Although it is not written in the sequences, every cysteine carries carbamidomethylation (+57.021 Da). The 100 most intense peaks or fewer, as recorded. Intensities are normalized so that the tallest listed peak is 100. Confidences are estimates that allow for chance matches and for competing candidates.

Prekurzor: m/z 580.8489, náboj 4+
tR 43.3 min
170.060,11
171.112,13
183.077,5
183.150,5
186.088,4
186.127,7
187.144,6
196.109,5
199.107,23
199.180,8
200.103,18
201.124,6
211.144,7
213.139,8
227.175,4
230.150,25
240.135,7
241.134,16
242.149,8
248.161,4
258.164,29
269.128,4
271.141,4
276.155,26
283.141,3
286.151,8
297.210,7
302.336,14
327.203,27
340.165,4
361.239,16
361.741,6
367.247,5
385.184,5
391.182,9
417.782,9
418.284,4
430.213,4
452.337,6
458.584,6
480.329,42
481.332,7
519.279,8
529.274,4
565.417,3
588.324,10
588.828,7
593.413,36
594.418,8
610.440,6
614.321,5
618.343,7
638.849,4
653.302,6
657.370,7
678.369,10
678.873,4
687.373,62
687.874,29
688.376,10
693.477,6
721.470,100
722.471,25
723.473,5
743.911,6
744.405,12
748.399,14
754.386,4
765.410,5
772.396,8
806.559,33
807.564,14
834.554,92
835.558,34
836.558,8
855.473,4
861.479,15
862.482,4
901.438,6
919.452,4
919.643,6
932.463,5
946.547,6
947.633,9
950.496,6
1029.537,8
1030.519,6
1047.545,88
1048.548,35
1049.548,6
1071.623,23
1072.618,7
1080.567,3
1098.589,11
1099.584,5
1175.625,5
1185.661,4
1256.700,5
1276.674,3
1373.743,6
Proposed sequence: RPLILQLIPTKPGQFVKDEK 99%
Calculated mass: 2319.3678 Da
Error: -0.6 ppm
Share of listed intensity explained: 76%
Order taken from the database: R1-L3, G13-Q14, E19-K20
Matched peaks: 721.470 = b6 | 834.554 = b7 | 1047.545 = y9 | 687.373 = y12^2+ | 480.329 = b4 | 593.413 = b5 | 1048.548 = y9 M+1 | 835.558 = b7 M+1 | 806.559 = a7 | 687.874 = y12^2+ M+1 | 327.203 = internal-PTK | 276.155 = y2 | 230.150 = internal-TK | 722.471 = b6 M+1 | 199.107 = internal-PT | 361.239 = b6^2+ | 807.564 = a7 M+1 | 171.112 = internal-PT-28 | 688.376 = y12^2+ M+2 | 588.324 = y10^2+ | 678.369 = y12-18^2+ | 391.182 = y3 | 947.633 = b8 | 417.782 = b7^2+ | 836.558 = b7 M+2 | 199.180 = internal-LI-28 | 1029.537 = y9-18 | 519.279 = y4 | 242.149 = internal-LQ | 594.418 = b5 M+1 | 481.332 = b4 M+1 | 588.828 = y10^2+ M+1 | 618.343 = y5 | 297.210 = b5^2+ | 657.370 = internal-PGQFVK | 211.144 = internal-PL | 1049.548 = y9 M+2 | 458.584 = y12^3+ | 1030.519 = y9-17 | 919.643 = a8 | 452.337 = a4 | 950.496 = y8 | 743.911 = y13^2+ | 1373.743 = y12 | 361.741 = b6^2+ M+1 | 693.477 = a6 | 183.150 = internal-PL-28 | 1175.625 = y10 | 723.473 = b6 M+2 | 367.247 = b3 | 765.410 = y6 | 529.274 = internal-PGQFV | 186.088 = internal-GQ | 855.473 = y15-18^2+ | 227.175 = internal-LI | 418.284 = b7^2+ M+1 | 638.849 = y11^2+ | 678.873 = y12-18^2+ M+1 | 283.141 = internal-PGQ | 1276.674 = y11 | 565.417 = a5

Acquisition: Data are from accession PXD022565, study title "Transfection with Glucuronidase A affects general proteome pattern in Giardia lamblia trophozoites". The analysed material came from Giardia duodenalis assemblage B. Enzymatic digestion was performed using trypsin. Fragmentation was carried out by HCD, with Q Exactive HF as the instrument.